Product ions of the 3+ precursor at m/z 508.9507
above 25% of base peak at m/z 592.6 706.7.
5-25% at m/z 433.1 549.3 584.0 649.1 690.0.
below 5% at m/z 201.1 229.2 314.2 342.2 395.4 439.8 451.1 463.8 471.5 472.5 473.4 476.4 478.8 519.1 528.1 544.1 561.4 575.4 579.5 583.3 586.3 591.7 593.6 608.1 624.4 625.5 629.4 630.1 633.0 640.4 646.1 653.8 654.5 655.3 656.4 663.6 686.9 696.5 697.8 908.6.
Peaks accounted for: y10²⁺ 592.6, y12²⁺ 706.7, y11²⁺ 649.1, y11³⁺ 433.1, a3 314.2, y10³⁺ 395.4, y7²⁺ 451.1
Match: (ac)-ADIPADRKKIVQE
Est. probability: 0.99
Runners-up: none
Intensity explained: 62%; Species: Schizosaccharomyces pombe; Residues the ladder does not order: P4-D6, R7-E13

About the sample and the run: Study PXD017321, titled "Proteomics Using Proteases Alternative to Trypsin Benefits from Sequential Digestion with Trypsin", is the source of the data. Taxonomy: Schizosaccharomyces pombe OY26. Experimental condition: strain: oy26; material: whole cell lysate; extract: in-gel digest with GluC. Digestion of the proteins employed Glu-C. Instrument and fragmentation method: LTQ Orbitrap Elite, CID. Fragment masses are of low resolution, good to about 0.5 m/z.